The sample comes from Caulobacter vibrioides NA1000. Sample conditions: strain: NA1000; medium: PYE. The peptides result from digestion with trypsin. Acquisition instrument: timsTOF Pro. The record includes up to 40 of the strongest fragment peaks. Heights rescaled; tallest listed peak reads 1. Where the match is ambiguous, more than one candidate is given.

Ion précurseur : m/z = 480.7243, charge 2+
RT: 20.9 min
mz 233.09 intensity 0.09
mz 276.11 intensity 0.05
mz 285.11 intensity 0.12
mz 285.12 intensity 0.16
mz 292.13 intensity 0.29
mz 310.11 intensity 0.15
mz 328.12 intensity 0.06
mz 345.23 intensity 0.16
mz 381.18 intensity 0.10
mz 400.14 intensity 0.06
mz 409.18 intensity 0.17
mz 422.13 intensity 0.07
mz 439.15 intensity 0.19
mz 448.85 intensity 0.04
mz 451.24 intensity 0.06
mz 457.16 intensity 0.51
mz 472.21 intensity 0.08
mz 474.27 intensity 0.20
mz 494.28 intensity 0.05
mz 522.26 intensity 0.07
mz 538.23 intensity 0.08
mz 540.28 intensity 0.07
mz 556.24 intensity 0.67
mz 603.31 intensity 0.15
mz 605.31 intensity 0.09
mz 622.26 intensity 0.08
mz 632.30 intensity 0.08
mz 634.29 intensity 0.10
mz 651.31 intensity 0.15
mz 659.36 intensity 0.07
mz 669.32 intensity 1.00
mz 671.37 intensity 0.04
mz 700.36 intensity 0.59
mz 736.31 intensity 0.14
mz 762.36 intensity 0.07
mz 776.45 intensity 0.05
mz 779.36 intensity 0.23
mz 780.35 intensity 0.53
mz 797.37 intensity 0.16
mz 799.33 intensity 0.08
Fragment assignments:
y2	285.12
y3	400.14
y4	457.16
y5	556.24
y6	669.32
y7	797.37
b2	292.13
y4-H2O	439.15
y5-H2O	538.23
y6-H2O	651.31
y7-H2O	779.36
y7-NH3	780.35
precursor-NH3^2	472.21
int. GDH	310.11
int. VGDH	409.18
Possible peptides:
1) YQIVGDHE: 0.99
Modifications: none
Monoisotopic mass: 959.4349 Da
Error: -0.8 ppm
From protein: Transcription elongation factor GreA (greA, B8H1V7)
Position in protein: 104-111
Observed mass: 959.434 Da
Residues the ladder does not order: H7-E8